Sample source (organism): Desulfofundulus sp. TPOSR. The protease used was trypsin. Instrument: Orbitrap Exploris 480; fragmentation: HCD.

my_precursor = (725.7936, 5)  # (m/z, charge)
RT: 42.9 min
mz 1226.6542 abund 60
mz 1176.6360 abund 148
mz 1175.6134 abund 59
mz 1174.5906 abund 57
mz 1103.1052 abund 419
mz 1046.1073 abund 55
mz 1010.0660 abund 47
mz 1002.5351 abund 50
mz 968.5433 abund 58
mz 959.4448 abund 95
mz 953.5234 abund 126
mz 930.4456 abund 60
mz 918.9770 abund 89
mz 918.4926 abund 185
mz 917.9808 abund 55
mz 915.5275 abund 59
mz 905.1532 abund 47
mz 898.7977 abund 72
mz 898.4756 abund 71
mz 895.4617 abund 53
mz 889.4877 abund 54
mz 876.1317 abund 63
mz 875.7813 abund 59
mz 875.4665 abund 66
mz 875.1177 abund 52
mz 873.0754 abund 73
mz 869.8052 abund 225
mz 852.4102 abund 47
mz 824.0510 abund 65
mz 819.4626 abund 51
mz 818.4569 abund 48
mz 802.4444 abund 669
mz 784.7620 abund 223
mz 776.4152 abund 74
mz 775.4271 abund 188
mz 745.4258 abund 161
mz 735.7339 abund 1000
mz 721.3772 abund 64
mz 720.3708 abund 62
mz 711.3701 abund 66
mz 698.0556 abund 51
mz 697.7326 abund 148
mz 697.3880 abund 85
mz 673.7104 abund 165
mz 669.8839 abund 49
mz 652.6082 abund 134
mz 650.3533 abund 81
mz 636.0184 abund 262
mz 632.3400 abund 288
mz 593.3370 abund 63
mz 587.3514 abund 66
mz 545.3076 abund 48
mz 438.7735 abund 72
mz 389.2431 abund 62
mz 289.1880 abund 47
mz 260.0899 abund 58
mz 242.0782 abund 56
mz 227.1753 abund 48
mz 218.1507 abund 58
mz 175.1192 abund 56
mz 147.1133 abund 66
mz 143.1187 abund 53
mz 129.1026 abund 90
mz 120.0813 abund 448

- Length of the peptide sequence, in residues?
  Residues: 33.

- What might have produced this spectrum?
  RAVILSHVYQRPEVQEIADFVGDSLGLSQQAAK (prob. 99%)

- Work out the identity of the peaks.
  120.0813 is imm F | 129.1026 is y1-H2O | 147.1133 is y1 | 218.1507 is y2 | 227.1753 is int IL | 242.0782 is int GDS-H2O | 260.0899 is int GDS | 289.1880 is y3 | 389.2431 is b7 2+ | 438.7735 is b8 2+ | 545.3076 is y5 | 632.3400 is y6 | 636.0184 is b16 3+ | 673.7104 is b17 3+ | 697.3880 is b18 3+ | 735.7339 is b19 3+ | 745.4258 is y7 | 775.4271 is b13 2+ | 784.7620 is b20 3+ | 802.4444 is y8 | 875.1177 is b23 3+ | 915.5275 is y9 | 953.5234 is b16 2+ | 1010.0660 is b17 2+ | 1103.1052 is b19 2+ | 1176.6360 is b20 2+

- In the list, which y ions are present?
  y1, y2, y3, y5, y6, y7, y8 and y9.